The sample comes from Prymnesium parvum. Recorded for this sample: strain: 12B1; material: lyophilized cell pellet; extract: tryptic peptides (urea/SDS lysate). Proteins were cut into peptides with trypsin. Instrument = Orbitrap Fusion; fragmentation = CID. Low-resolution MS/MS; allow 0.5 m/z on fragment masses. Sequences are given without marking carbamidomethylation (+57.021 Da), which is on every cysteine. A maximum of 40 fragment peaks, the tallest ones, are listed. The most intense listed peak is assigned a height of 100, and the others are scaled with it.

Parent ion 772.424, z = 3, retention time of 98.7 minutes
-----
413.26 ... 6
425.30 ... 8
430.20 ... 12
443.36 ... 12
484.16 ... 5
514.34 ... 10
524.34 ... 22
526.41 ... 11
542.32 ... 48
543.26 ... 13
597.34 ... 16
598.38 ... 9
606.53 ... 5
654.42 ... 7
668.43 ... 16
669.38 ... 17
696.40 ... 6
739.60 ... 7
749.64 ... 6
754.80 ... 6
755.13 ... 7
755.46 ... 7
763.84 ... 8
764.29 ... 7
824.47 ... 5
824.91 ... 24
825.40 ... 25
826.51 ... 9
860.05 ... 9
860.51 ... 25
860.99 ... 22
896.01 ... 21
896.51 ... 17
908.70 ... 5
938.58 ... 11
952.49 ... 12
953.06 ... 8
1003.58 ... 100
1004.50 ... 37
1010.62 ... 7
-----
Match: ALEVLAAVPSNQLALGHDEVLR
How sure: 0.90
Next best: none found
Molecular formula: C102H171N29O32; Calculated mass: 2314.2645 Da; Explained intensity: 26%; Species: Prymnesium parvum; Stretches of unproven order: A1-V4, V8-A14, G16-R22
Explained peaks:
- y7, 825.40
- y8, 938.58
- y15++, 824.91
- y16++, 860.05
- y18++, 952.49
- b4, 413.26
- b5, 526.41
- b7, 668.43
- b11-H2O++, 524.34
- b6 or b12++, 597.34
- y7 isotope, 826.51